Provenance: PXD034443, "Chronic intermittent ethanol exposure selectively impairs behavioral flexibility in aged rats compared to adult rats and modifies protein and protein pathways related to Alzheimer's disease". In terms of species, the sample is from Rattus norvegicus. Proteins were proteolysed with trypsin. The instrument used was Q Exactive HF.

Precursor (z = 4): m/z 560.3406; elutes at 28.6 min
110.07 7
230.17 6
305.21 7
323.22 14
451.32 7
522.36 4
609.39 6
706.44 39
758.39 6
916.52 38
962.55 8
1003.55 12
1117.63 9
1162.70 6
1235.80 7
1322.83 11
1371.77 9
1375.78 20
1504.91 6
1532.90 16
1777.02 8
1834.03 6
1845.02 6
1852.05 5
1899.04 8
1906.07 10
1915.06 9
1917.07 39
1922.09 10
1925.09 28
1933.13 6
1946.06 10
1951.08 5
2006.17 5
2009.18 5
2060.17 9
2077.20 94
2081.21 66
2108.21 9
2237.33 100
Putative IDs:
1. (tmtpro)-RPAATDSPK(tmtpro)PSAK(tmtpro) - 99%
Molecular formula: C80[13C]21H171N21[15N]6O28
Error: +0.9 ppm
Intensity explained: 22%
What each peak is:
305.21,tag ion
451.32,y1
522.36,y2
609.39,y3
706.44,y4
916.52,b6
1003.55,b7
1235.80,y6
1322.83,y7
1504.91,a9
1532.90,b9